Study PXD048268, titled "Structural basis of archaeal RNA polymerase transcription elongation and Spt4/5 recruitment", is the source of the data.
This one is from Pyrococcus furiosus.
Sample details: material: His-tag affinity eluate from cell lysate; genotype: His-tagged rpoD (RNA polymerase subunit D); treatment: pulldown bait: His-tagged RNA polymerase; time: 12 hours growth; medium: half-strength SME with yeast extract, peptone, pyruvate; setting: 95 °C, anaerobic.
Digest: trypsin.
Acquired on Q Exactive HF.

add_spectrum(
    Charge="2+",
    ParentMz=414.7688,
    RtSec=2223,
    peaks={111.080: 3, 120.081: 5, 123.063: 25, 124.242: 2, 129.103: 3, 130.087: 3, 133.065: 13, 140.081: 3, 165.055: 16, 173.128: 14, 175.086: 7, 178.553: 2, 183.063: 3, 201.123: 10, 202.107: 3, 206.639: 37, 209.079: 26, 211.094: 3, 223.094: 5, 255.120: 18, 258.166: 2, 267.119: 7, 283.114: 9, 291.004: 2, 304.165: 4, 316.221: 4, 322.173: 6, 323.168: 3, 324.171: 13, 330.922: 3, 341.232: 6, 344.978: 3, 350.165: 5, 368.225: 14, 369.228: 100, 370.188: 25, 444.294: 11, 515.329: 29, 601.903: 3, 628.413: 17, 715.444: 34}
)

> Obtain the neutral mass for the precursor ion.
It is 827.523 Da, since (m/z − 1.00728) × 2 gives that value.

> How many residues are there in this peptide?
8 amino acid residues.

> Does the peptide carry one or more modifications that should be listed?
No modification to report.

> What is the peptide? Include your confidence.
ISLAGLVR
Est. probability: 0.95
Next best: -

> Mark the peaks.
444.294 y4, 515.329 y5, 258.166 y5++, 628.413 y6, 715.444 y7, 201.123 b2, 173.128 a2